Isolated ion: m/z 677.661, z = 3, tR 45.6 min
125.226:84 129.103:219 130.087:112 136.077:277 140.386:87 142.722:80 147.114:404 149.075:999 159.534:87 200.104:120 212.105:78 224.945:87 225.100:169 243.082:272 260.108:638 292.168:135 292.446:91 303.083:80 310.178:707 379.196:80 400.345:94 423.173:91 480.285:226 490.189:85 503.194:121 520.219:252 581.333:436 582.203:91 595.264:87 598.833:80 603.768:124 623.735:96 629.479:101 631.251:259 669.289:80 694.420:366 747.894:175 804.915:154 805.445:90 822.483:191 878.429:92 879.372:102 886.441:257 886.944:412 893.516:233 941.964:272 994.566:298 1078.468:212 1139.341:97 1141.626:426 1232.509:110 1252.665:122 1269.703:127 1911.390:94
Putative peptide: MQYDSHQFTAQITGIYK
Posterior probability: 0.99
Competing matches: none
Modified residues: none | Molecular formula: C91H135N23O28S | Calculated mass: 2029.9568 Da | Intensity explained: 64% | Protein: Transmembrane emp24 domain-containing protein 3 (LOC113496836, A0A7E5VUH8) | Location: 79-95 | Organism: Trichoplusia ni | Neutral mass: 2029.961 Da | Order not fixed by the main ion series: M1-Q2, D4-H6, G14-I15
Labelled peaks:
mz,ion
147.114,y1 +K
310.178,y2 +Y
480.285,y4 +GI
581.333,y5 +T
694.420,y6 +I
822.483,y7 +Q
893.516,y8 +A
994.566,y9 +T
1141.626,y10 +F
1269.703,y11 +Q
804.915,y14^2 +DSH
886.441,y15^2 +Y
260.108,b2 +MQ
423.173,b3 +Y
669.289,b11^2
129.103,y1-18
130.087,y1-17
292.168,y2-18
805.445,y7-17
1252.665,y11-17
941.964,y16-17^2
243.082,b2-17
200.104,int AQ
225.100,int SH
503.194,int YDSH
136.077,imm(Y)
886.944,y15^2 13C

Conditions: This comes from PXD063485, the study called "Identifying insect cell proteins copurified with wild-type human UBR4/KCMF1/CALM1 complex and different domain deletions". Sample species: Trichoplusia ni. Sample details: strain: High Five cells; material: purified recombinant human UBR4/KCMF1/CALM1 complex with copurified insect proteins; extract: HisTrap affinity and size-exclusion purification. The peptides result from digestion with trypsin. Acquisition: HCD on Orbitrap Exploris 480.